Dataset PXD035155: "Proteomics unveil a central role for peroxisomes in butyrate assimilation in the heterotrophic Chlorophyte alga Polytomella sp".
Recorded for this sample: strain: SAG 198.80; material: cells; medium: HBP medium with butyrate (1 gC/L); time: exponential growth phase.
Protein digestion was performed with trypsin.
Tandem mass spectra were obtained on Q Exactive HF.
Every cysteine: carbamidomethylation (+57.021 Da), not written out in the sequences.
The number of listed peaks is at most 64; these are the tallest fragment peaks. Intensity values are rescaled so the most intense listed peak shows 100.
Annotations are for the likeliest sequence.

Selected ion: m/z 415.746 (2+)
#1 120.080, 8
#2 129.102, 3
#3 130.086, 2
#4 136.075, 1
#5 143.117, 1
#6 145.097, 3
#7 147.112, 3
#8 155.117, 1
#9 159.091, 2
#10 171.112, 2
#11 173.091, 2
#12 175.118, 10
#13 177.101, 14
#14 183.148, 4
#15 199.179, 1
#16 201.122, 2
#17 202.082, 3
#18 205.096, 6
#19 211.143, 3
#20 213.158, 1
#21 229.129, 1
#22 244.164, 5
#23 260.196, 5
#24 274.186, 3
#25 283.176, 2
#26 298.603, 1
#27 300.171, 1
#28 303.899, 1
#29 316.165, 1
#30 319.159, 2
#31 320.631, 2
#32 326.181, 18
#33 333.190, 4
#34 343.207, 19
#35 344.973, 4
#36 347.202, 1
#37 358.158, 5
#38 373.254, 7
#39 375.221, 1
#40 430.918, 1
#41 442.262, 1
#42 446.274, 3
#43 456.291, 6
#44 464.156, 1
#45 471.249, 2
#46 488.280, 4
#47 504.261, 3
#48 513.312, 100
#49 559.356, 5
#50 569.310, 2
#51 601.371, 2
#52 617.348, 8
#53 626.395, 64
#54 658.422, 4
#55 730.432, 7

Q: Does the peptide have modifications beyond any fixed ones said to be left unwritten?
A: No modification to report.

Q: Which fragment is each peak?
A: 175.118 y1 +R, 343.207 y3 +PA, 456.291 y4 +L, 513.312 y5 +G, 626.395 y6 +L, 205.096 b2 +GF, 488.280 b5 +LGL, 229.129 y2-NH3, 326.181 y3-NH3, 300.171 b3-H2O, 177.101 a2, 143.117 internal LG-CO, 171.112 internal LG, 183.148 internal LP-CO, 211.143 internal LP, 120.080 imm(F)

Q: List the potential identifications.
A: GFLGLPAR, probability 99%